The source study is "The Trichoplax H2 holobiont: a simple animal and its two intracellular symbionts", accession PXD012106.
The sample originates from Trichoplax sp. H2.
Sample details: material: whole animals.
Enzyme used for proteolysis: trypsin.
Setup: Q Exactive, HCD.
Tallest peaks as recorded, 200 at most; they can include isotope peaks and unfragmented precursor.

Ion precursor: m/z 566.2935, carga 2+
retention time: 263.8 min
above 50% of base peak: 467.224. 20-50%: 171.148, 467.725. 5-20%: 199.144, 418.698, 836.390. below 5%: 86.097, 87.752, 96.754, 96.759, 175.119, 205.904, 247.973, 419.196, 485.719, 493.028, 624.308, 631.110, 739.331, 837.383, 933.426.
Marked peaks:
175.119: y1
624.308: y5
739.331: y6
836.390: y7
418.698: y7++
467.224: y8++
199.144: b2
171.148: a2
419.196: y7++ isotope
467.725: y8++ isotope
Top hit: VVPPDQSFSR (99%)
Chemical formula: C50H78N14O16
Calculated monoisotopic mass: 1130.5720 Da
Mass error: +0.4 ppm
Share of listed intensity explained: 88%
Source protein: Calpain-3 (TRIADDRAFT_63582, B3RJS5)
Position in protein: 103-112
Precursor neutral mass: 1130.572 Da